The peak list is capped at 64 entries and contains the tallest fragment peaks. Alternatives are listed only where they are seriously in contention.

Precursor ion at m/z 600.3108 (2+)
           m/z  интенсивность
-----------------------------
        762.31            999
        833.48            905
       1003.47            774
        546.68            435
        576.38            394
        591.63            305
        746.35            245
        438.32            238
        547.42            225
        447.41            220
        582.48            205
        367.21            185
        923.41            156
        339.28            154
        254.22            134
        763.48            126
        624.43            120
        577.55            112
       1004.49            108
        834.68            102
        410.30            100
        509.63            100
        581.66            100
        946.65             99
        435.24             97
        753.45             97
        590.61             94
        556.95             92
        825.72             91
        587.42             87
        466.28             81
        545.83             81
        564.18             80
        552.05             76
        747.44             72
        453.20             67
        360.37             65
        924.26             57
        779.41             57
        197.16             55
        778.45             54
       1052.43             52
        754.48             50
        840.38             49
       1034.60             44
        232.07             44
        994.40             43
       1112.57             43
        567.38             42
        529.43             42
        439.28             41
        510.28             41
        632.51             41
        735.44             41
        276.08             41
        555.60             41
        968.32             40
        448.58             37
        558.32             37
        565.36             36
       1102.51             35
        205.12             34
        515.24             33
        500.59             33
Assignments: {"y2": 232.07, "y3": 360.37, "y4": 447.41, "y5": 576.38, "y6": 762.31, "y7": 833.48, "y8": 946.65, "y9": 1003.47, "y10": 1102.51, "y10²⁺": 552.05, "b2": 197.16, "b3": 254.22, "b4": 367.21, "b5": 438.32, "b6": 624.43, "b7": 753.45, "b8": 840.38, "y5-H2O": 558.32, "b7-H2O": 735.44, "a4": 339.28, "a5": 410.30, "p-H2O²⁺": 591.63, "b5 13C": 439.28, "y4 13C": 448.58, "y5 13C": 577.55, "b7 13C": 754.48, "y6 13C": 763.48, "y9 13C": 1004.49}
Best candidate: PVGLAWESQGR [99%]
Calculated mass: 1198.6095 Da
Bond coverage: 9 of 10
Precursor neutral mass: 1198.607 Da

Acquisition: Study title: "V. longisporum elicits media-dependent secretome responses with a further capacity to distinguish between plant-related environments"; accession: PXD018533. The sample is from Verticillium longisporum. Recorded for this sample: strain: Vl43; material: culture supernatant (exoproteome); medium: simulated xylem medium; time: 4 days in test medium after 4 days pre-culture. The digest was prepared with trypsin. Instrument: LTQ Orbitrap Velos, CID. Fragment m/z values are accurate only to about 0.5.